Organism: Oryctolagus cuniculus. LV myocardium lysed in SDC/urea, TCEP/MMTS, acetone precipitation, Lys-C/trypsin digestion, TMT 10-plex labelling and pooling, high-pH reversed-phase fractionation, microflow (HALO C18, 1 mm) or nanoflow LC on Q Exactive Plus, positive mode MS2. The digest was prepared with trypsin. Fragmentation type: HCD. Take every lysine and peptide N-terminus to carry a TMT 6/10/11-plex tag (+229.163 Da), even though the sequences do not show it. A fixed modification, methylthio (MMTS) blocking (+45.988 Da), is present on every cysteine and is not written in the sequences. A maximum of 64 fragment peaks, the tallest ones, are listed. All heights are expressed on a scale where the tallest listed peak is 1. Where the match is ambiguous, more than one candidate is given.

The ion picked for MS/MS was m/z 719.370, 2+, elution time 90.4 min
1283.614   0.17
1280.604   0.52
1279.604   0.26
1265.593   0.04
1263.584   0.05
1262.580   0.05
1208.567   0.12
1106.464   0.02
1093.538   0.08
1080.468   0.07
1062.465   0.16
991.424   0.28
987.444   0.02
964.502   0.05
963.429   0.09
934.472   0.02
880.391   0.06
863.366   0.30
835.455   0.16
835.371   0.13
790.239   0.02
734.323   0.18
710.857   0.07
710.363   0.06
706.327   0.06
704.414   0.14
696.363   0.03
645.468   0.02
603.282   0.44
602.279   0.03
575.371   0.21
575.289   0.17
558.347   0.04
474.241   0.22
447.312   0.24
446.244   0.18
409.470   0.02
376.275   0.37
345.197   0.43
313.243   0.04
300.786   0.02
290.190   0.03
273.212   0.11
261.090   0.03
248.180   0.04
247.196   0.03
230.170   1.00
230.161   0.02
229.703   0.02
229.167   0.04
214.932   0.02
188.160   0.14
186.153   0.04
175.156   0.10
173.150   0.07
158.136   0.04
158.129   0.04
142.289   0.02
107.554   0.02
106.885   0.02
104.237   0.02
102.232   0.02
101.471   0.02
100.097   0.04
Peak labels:
230.170 → intact tag
603.282 → b3
345.197 → b1
376.275 → y1
863.366 → b5
991.424 → b6
447.312 → y2
474.241 → b2
575.371 → y3
446.244 → a2
734.323 → b4
575.289 → a3
1062.465 → b7
835.455 → y5
704.414 → y4
835.371 → a5
963.429 → a6
1093.538 → y7
710.857 → precursor-NH3²⁺
706.327 → a4
710.363 → precursor-H2O²⁺
964.502 → y6
558.347 → y3-NH3
261.090 → internal EM
Candidates:
1. DEEMEQAK (confidence 0.99)
Modifications: only the fixed ones; Formula: C54[13C]8H102N12[15N]2O22S; Share of listed intensity explained: 67%; Bond coverage: 7 of 7; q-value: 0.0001; Species: Oryctolagus cuniculus; Observed mass: 1436.725 Da; Order not fixed by the main ion series: none